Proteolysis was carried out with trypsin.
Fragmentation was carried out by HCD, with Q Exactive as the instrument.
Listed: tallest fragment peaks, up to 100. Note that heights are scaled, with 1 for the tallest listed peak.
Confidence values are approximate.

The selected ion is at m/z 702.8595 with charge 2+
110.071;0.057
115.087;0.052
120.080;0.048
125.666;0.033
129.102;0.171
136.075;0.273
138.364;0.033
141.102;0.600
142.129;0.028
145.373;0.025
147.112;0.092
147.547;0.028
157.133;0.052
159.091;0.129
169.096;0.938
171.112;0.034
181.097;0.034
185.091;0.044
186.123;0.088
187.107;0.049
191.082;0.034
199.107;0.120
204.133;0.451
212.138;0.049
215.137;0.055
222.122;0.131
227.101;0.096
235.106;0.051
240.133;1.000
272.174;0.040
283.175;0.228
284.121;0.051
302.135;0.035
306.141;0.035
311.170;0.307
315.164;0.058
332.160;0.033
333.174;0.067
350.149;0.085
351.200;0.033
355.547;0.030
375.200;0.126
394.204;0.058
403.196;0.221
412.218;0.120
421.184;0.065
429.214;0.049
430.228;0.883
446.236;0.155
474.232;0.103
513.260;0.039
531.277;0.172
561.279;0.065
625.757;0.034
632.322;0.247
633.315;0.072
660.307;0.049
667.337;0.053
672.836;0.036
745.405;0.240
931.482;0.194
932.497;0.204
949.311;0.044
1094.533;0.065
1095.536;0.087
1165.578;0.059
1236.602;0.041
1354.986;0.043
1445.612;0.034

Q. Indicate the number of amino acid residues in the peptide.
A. 13 residues.

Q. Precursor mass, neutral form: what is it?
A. Computed: 1403.704 Da. Method: (m/z − 1.00728) × 2.

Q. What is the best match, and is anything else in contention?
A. APAAYWLTTPEGK
Est. probability: 0.99
Lower-ranked matches: -

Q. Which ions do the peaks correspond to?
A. 129.102 is y1-H2O | 136.075 is Imm-Y | 141.102 is a2 | 147.112 is y1 | 159.091 is Imm-W | 169.096 is b2 | 171.112 is int TP-CO | 181.097 is int TP-H2O | 186.123 is y2-H2O | 187.107 is y2-NH3 | 199.107 is int TP | 204.133 is y2 | 212.138 is a3 | 215.137 is int LT | 222.122 is b3-H2O | 227.101 is int PE | 235.106 is int AY | 240.133 is b3 | 283.175 is a4 | 284.121 is int PEG | 306.141 is int AAY | 311.170 is b4 | 315.164 is y3-H2O | 333.174 is y3 | 350.149 is int YW | 403.196 is int PAAY | 412.218 is y4-H2O | 421.184 is int AYW | 430.228 is y4 | 446.236 is a5 | 474.232 is b5 | 513.260 is y5-H2O | 531.277 is y5 | 632.322 is y6 | 660.307 is b6 | 667.337 is y12++ | 745.405 is y7 | 931.482 is y8 | 1165.578 is y10

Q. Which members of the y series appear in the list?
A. y1, y2, y3, y4, y5, y6, y7, y8, y10 and y12.